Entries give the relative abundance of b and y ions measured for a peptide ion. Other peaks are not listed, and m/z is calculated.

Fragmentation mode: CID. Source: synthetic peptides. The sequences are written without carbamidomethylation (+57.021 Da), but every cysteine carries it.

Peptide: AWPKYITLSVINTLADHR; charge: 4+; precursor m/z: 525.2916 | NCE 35
563.304(999) y10^2+
258.124(874) b2
619.846(447) y11^2+
470.254(367) y8^2+
670.370(267) y12^2+
413.567(233) y11^3+
413.712(233) y7^2+
498.242(222) y4
487.279(160) b8^2+
808.444(145) y14^2+
447.249(133) y12^3+
519.788(123) y9^2+
430.737(118) b7^2+
759.419(92) b6
860.466(90) b7
375.872(82) y10^3+
483.271(82) b4
614.348(74) y16^3+
580.329(74) b10^2+
611.326(50) y5
676.374(47) y17^3+
646.335(47) b5
693.893(46) b12^2+
744.417(44) b13^2+
380.213(42) b6^2+
427.205(41) y3
312.178(37) y2
636.871(36) b11^2+
539.298(33) y14^3+
356.690(28) y6^2+
355.176(26) b3
242.139(25) b4^2+
973.551(23) b8
175.119(21) y1
712.374(20) y6
893.991(17) b16^2+
530.795(16) b9^2+
826.417(15) y7
276.144(14) y7^3+
800.958(13) b14^2+
214.106(12) y3^2+
836.477(12) b15^2+
204.447(11) y5^3+
166.752(11) y4^3+
306.167(10) y5^2+
1159.651(8) b10
939.501(8) y8
156.593(7) y2^2+
238.129(7) y6^3+
1060.583(5) b9
1038.569(1) y9
1339.733(1) y12

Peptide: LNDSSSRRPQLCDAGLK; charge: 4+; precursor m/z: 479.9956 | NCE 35
563.949(999) y15^3+
525.607(192) y14^3+
590.957(102) b16^3+
388.255(99) y4
228.134(48) b2
663.313(31) y6
829.389(30) b15^2+
496.596(25) y13^3+
458.733(22) b8^2+
472.233(21) b12^3+
503.282(20) y5
627.831(20) b11^2+
343.161(18) b3
452.731(18) y8^2+
553.262(17) b15^3+
700.875(14) y12^2+
317.218(14) y3
765.360(9) b13^2+
430.193(9) b4
571.289(6) b10^2+
438.575(6) y11^3+
418.890(6) b11^3+
501.258(5) y9^2+
604.257(4) b6
332.160(3) y6^2+
707.846(3) b12^2+
517.225(3) b5
147.113(2) y1
260.197(2) y2
381.195(2) b10^3+
252.145(2) y5^2+
657.359(1) y11^2+
760.358(1) b7
776.397(1) y7
507.260(1) b9^2+
386.541(1) y10^3+
845.420(1) y15^2+
1001.508(1) y9
159.113(1) y3^2+
902.442(1) y16^2+

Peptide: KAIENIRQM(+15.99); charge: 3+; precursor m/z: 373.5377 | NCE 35
413.251(999) b7^2+
450.213(792) y3
477.280(481) b8^2+
556.309(429) b5
294.112(254) y2
335.200(229) b6^2+
166.053(111) y1
442.266(83) b4
339.174(66) y5^2+
313.223(58) b3
563.297(55) y4
282.152(52) y4^2+
278.658(45) b5^2+
225.610(41) y3^2+
460.237(31) y7^2+
403.695(19) y6^2+
221.637(16) b4^2+
669.393(15) b6
200.139(9) b2
677.340(8) y5
157.115(2) b3^2+
825.494(1) b7

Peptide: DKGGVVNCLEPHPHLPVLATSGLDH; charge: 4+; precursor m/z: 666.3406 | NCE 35
827.412(999) b15^2+
925.473(544) b17^2+
678.691(364) b19^3+
678.867(364) y13^2+
629.289(355) y6
700.326(285) y7
982.015(273) b18^2+
813.410(262) y8
528.241(260) y5
505.269(237) y10^2+
795.923(215) y15^2+
736.041(200) y20^3+
770.870(200) b14^2+
441.209(191) y4
1017.533(182) b19^2+
630.341(120) y12^2+
551.944(99) b15^3+
584.295(97) b16^3+
1072.509(75) b10
712.374(71) b20^3+
830.383(68) b8
703.018(60) y19^3+
561.811(52) y11^2+
1009.531(50) y10
653.814(45) b12^2+
860.444(44) y16^2+
611.660(42) y17^3+
836.429(40) b24^3+
530.951(37) y15^3+
585.285(35) b11^2+
912.479(33) y9
315.148(29) y6^2+
457.241(27) b5
916.986(26) y17^2+
788.071(25) y22^3+
514.249(25) b14^3+
536.758(24) b10^2+
384.188(23) y3
271.104(22) y2
556.309(22) b6
407.209(21) y8^2+
702.340(19) b13^2+
741.384(18) b21^3+
670.352(16) b7
415.695(15) b8^2+
244.129(13) b2
1068.057(13) b20^2+
943.467(13) b9
350.667(13) y7^2+
1054.023(13) y19^2+
472.237(11) b9^2+
760.392(11) b22^3+
747.397(10) y14^2+
997.002(7) y18^2+
264.624(6) y5^2+
335.680(6) b7^2+
1140.084(5) b22^2+
358.172(5) b4
1306.621(4) b12
849.776(4) y24^3+
1356.727(4) y13
498.600(3) y14^3+
875.938(3) b16^2+
1103.557(2) y20^2+
301.151(2) b3
1111.573(1) b21^2+
221.108(1) y4^2+
436.212(1) b12^3+
229.124(1) b5^2+
278.658(1) b6^2+
1122.615(1) y11
1403.674(1) b13
1540.733(1) b14
1590.839(1) y15
1719.881(1) y16

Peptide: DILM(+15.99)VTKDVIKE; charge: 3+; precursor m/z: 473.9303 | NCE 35
596.336(999) y10^2+
229.118(83) b2
389.239(70) y3
603.335(47) y5
516.276(44) b9^2+
539.794(40) y9^2+
409.228(39) b7^2+
342.202(22) b3
932.476(20) b8
689.354(16) b6
636.865(14) b11^2+
466.277(13) y8^2+
466.742(13) b8^2+
416.742(12) y7^2+
366.219(11) y6^2+
588.306(11) b5
488.308(9) y4
489.238(8) b4
276.155(7) y2
572.818(7) b10^2+
1144.628(5) b10
652.878(4) y11^2+
148.060(3) y1
817.449(2) b7
1031.544(2) b9
302.171(2) y5^2+
731.430(1) y6
931.546(1) y8
832.477(1) y7
195.123(1) y3^2+

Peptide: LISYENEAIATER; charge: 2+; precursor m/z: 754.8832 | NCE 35
476.246(999) y4
1282.591(850) y11
903.453(605) y8
660.367(449) y6
1033.520(434) b9
589.330(418) y5
641.799(393) y11^2+
1032.496(366) y9
405.209(296) y3
789.410(228) y7
1195.559(202) y10
477.271(186) b4
920.436(144) b8
1104.557(129) b10
606.313(96) b5
849.399(89) b7
304.162(78) y2
598.283(73) y10^2+
698.341(58) y12^2+
314.207(58) b3
227.175(54) b2
720.356(50) b6
1205.605(41) b11
1334.647(20) b12
516.751(12) y9^2+
452.230(11) y8^2+
395.209(7) y7^2+
1395.675(3) y12

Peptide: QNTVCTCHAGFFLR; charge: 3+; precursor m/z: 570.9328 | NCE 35
565.229(999) b10^2+
634.787(496) y10^2+
554.771(121) y9^2+
684.321(72) y11^2+
734.845(60) y12^2+
504.248(35) y8^2+
639.361(24) y5
424.232(18) y7^2+
704.303(14) b6
435.271(11) y3
710.398(10) y6
791.866(10) y13^2+
847.457(10) y7
768.840(9) b13^2+
243.109(6) b2
443.225(5) b4
536.719(4) b9^2+
582.340(4) y4
501.200(3) b8^2+
175.119(3) y1
344.156(2) b3
355.703(2) y6^2+
288.203(2) y2
1007.488(1) y8
218.139(1) y3^2+
603.255(1) b5
712.298(1) b12^2+
291.674(1) y4^2+
864.334(1) b7

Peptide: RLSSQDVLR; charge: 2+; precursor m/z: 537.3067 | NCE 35
687.342(999) b6
387.271(820) y3
899.495(295) b8
786.410(221) b7
175.119(161) y1
917.505(144) y8
804.421(105) y7
502.298(44) y4
572.315(43) b5
288.203(38) y2
717.389(35) y6
444.257(28) b4
459.256(27) y8^2+
270.192(23) b2
630.357(23) y5
357.224(18) b3
393.709(16) b7^2+
344.175(9) b6^2+
450.251(7) b8^2+
359.198(3) y6^2+

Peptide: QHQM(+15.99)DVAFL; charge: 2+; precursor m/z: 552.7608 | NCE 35
487.213(999) b8^2+
826.351(496) b7
279.170(264) y2
755.314(162) b6
413.679(125) b7^2+
973.420(81) b8
350.207(76) y3
394.183(15) b3
449.276(15) y4
839.397(13) y7
656.246(12) b5
541.219(11) b4
378.161(11) b6^2+
266.125(4) b2
711.338(3) y6
564.303(2) y5
271.113(1) b4^2+

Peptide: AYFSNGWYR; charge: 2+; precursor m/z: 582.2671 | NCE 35
929.426(999) y7
782.358(650) y6
465.217(611) y7^2+
338.182(277) y2
235.108(265) b2
695.326(222) y5
382.176(179) b3
524.262(112) y3
546.749(102) y8^2+
469.208(88) b4
826.352(73) b7
989.415(58) b8
175.119(35) y1
640.273(32) b6
348.167(2) y5^2+
391.683(2) y6^2+

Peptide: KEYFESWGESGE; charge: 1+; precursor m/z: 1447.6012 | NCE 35
1156.495(999) b9
970.430(714) b7
1243.527(567) b10
1300.548(343) b11
1027.400(300) y9
1027.452(300) b8
697.319(287) b5
784.351(202) b6
1190.464(116) y10
751.289(90) y7
880.332(86) y8
664.257(82) y6
1319.506(52) y11
568.277(45) b4
478.178(27) y5
421.157(11) y4
421.208(11) b3

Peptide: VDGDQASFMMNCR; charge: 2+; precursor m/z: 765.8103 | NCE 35
945.374(999) y7
711.273(679) y5
1016.411(559) y8
858.342(532) y6
580.233(497) y4
449.193(357) y3
1144.470(165) y9
586.247(158) b6
1082.428(151) b10
658.763(143) y11^2+
820.347(142) b8
951.388(125) b9
335.150(93) y2
1356.502(90) b12
673.279(77) b7
515.210(63) b5
387.151(62) b4
716.276(60) y12^2+
1196.471(52) b11
572.738(36) y9^2+
1316.518(33) y11
1259.497(25) y10
630.252(15) y10^2+
272.124(8) b3
1431.545(4) y12
215.103(2) b2
429.675(2) y6^2+
473.191(2) y7^2+

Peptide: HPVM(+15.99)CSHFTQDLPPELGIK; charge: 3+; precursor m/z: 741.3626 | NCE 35
753.451(999) y7
678.777(491) b11^2+
994.484(445) y17^2+
866.535(353) y8
1043.011(245) y18^2+
981.562(211) y9
981.945(211) b17^2+
1210.668(184) y11
656.398(128) y6
1109.620(105) y10
506.710(99) b8^2+
557.234(96) b9^2+
235.119(92) b2
430.302(91) y4
621.263(91) b10^2+
735.319(90) b12^2+
944.950(87) y16^2+
1038.488(86) b18^2+
865.344(77) b7
433.176(75) b7^2+
953.435(72) b16^2+
728.285(60) b6
377.229(58) y7^2+
896.893(56) b15^2+
555.314(51) y10^2+
871.433(50) y15^2+
783.845(48) b13^2+
1012.413(31) b8
317.218(30) y3
1469.630(30) b12
491.284(26) y9^2+
1357.736(23) y12
433.771(22) y8^2+
1113.460(17) b9
641.253(17) b5
481.223(16) b4
334.187(14) b3
559.345(12) y5
364.646(12) b6^2+
832.371(11) b14^2+
260.197(5) y2
1356.546(3) b11
1581.827(3) y14
1494.795(2) y13
241.115(2) b4^2+
280.176(2) y5^2+

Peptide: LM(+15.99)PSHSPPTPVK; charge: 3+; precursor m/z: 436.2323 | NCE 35
523.785(999) y10^2+
261.127(250) b2
319.697(174) y6^2+
638.387(114) y6
335.155(107) b6^2+
597.303(78) y11^2+
363.213(48) y7^2+
669.302(44) b6
541.334(36) y5
291.639(34) b5^2+
725.419(28) y7
582.270(27) b5
580.792(26) b11^2+
343.234(21) y3
147.113(13) y1
475.259(12) y9^2+
383.681(10) b7^2+
482.731(6) b9^2+
271.171(6) y5^2+
246.181(5) y2
431.743(4) y8^2+
358.180(3) b3
531.258(3) b10^2+
444.282(3) y4
964.456(3) b9
862.478(1) y8
863.408(1) b8
766.355(1) b7
949.510(1) y9
445.212(1) b4
172.121(1) y3^2+
222.644(1) y4^2+
1046.563(1) y10